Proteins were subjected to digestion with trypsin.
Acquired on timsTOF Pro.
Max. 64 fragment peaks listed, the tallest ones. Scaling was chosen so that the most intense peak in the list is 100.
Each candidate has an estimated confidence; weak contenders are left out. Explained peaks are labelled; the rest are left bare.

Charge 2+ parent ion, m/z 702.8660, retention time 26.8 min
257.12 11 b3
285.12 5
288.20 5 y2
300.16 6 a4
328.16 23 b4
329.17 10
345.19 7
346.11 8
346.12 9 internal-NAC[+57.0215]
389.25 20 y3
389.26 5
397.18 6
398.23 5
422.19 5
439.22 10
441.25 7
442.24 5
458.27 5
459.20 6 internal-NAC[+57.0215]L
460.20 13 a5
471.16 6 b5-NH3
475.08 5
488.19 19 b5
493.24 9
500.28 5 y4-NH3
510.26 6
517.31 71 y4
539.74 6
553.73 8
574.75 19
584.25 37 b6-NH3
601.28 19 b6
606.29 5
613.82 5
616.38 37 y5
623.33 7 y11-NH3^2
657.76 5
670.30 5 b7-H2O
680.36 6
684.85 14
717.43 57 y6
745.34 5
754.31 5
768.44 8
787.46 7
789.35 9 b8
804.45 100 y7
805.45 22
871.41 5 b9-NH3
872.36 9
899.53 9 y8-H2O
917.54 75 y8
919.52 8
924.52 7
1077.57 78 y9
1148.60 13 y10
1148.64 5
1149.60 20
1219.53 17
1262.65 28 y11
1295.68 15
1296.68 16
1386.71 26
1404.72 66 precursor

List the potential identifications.
AANAC[+57.0215]LSTVQTLR
Reliability: confident, 99%
Close rivals: none close

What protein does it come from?
6,7-dimethyl-8-ribityllumazine synthase 1 (ribH1, Q9A9S4), residues 133 to 145.